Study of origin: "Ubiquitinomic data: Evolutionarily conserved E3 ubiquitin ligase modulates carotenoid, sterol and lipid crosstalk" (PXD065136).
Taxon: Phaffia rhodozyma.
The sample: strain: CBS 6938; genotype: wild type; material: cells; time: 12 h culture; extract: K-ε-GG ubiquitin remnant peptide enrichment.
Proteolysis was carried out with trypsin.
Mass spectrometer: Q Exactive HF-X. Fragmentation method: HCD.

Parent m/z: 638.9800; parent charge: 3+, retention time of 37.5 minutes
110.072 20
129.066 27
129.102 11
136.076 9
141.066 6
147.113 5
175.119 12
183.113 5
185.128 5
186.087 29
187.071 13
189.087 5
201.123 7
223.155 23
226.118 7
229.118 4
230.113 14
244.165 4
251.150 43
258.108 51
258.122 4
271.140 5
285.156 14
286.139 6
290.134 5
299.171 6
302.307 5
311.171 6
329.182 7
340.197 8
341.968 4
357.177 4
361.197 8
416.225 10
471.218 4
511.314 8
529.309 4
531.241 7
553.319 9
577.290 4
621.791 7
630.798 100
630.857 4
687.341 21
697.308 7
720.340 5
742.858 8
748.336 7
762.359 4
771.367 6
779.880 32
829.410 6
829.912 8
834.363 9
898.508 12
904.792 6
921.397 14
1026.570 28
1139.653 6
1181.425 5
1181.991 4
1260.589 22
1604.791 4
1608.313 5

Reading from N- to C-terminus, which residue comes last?
R, arginine.

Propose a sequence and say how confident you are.
#1 AGEVGQLPK[GG]SHTC[Carbamidomethyl]FNR (99%)

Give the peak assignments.
175.119 is y1 +R, 697.308 is y5, 834.363 is y6 +H, 921.397 is y7 +S, 1260.589 is y9 +PK[GG], 630.798 is y9^2, 687.341 is y10^2 +L, 779.880 is y12^2 +GQ, 829.410 is y13^2 +V, 129.066 is b2 +AG, 258.108 is b3 +E, 357.177 is b4 +V, 621.791 is y9-H2O^2, 742.858 is y11-NH3^2, 771.367 is y12-NH3^2, 230.113 is a3, 329.182 is a4, 186.087 is int. GQ, 187.071 is int. GE, 201.123 is int. EV-CO, 229.118 is int. EV, 285.156 is int. VGQ, 286.139 is int. GEV, 299.171 is int. GQL, 340.197 is int. PK[GG], 110.072 is Imm-H, 829.912 is y13^2 M+1
Another precursor seems to contribute: HLQGAQILPSGR (2+, m/z 638.86): 251.150 is b2, 416.225 is y4, 529.309 is y5, 898.508 is y9, 1026.570 is y10, 1139.653 is y11